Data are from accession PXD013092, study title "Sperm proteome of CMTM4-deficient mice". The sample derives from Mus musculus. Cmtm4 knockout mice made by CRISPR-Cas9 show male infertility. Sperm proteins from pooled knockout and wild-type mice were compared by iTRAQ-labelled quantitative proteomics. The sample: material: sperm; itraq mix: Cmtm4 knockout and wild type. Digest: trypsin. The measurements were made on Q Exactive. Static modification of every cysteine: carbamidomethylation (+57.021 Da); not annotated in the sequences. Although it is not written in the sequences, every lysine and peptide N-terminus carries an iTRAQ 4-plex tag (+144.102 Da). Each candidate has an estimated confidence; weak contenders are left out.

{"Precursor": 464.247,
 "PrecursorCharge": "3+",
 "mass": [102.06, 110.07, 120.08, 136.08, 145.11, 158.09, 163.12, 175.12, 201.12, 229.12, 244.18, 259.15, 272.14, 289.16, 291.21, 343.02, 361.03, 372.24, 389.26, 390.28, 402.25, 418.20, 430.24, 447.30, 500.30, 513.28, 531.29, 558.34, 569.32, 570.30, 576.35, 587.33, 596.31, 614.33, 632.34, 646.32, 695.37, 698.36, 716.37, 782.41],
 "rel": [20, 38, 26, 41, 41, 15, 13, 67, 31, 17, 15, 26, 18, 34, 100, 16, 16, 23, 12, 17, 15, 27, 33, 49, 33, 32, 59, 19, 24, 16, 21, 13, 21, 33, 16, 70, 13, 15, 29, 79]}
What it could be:
* VGETTIDLENR (99%)
PTMs: only the fixed ones
Calculated monoisotopic mass: 1389.7222 Da
Matched intensity: 41%
Bonds covered: 8 of 10
Protein: Myoferlin (Myof, Q69ZN7)
Order not shown by the fragments: G2-E3, D7-L8
Fragment ions: 646.32 -> y5, 175.12 -> y1, 531.29 -> b4, 145.11 -> whole tag, 289.16 -> y2, 430.24 -> b3, 614.33 -> b5-H2O, 513.28 -> b4-H2O, 418.20 -> y3, 102.06 -> imm(E), 272.14 -> y2-NH3, 632.34 -> b5, 158.09 -> y1-NH3, 402.25 -> a3, 244.18 -> b1